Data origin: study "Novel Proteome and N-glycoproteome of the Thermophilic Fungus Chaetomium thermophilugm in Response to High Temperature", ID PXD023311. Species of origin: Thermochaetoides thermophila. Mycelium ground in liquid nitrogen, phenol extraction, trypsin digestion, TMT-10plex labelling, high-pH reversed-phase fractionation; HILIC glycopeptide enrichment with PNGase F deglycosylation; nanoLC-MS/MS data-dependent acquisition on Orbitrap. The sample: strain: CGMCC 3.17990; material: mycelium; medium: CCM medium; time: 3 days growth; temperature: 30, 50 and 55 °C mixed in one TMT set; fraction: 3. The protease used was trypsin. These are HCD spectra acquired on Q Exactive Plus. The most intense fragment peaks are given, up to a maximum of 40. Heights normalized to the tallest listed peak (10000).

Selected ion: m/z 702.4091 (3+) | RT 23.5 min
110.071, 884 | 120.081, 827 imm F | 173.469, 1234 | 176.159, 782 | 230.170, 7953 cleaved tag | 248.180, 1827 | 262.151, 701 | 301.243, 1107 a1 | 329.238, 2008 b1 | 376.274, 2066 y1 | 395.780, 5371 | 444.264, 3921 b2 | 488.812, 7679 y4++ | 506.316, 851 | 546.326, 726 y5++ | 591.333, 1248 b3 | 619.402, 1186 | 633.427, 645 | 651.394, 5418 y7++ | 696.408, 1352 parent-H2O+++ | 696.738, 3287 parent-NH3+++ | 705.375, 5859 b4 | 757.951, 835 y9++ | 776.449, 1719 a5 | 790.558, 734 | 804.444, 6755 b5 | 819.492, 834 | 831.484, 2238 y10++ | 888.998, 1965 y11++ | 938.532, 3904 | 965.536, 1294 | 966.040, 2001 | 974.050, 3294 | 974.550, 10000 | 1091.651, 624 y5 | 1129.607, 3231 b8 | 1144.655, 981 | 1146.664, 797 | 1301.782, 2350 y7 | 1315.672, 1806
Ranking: {"[TMT6plex]-VDFNVPLDAD[Carbamidomethyl]K[TMT6plex]K[TMT6plex]": "likely, 70%"}
Precursor neutral mass: 2104.205 Da